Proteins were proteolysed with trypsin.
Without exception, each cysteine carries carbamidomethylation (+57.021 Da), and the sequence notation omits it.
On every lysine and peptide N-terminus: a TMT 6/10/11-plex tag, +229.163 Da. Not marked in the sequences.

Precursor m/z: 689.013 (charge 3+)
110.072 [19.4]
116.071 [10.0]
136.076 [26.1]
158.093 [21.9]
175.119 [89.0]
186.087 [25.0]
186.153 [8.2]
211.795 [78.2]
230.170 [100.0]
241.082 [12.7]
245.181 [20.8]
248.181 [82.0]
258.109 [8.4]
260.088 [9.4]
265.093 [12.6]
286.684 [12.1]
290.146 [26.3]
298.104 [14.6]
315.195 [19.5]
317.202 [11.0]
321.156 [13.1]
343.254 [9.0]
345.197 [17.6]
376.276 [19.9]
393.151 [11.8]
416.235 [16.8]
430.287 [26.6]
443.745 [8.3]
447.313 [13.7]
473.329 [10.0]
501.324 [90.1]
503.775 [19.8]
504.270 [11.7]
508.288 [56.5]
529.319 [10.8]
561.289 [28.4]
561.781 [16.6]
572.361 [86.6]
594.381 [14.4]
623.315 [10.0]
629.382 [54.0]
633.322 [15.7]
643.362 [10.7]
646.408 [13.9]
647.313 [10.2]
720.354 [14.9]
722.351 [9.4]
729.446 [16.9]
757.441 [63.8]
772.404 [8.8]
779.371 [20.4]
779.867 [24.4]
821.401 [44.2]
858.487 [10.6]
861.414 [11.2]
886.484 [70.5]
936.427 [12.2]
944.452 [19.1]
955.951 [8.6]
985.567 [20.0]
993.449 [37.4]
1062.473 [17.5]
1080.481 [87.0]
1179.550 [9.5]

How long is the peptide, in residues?
Length: 18 residues.

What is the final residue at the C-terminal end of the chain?
R (arginine).

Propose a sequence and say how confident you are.
SLAAGQEVSGDTSTLEDR, very strong

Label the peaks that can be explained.
y1-NH3 = 158.093, y1 = 175.119, internal GQ = 186.087, intact tag = 230.170, internal QE = 258.109, internal SGD = 260.088, y2 = 290.146, b1 = 317.202, b2 = 430.287, a3 = 473.329, b3 = 501.324, b4 = 572.361, b5 = 629.382, y5 = 633.322, y6 = 720.354, a6 = 729.446, b6 = 757.441, y7 = 821.401, a7 = 858.487, b7 = 886.484, y8 = 936.427, y9 = 993.449, y10-H2O = 1062.473, y10 = 1080.481, y11 = 1179.550

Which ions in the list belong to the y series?
y1, y2, y5, y6, y7, y8, y9, y10 and y11.

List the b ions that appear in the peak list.
b1, b2, b3, b4, b5, b6 and b7.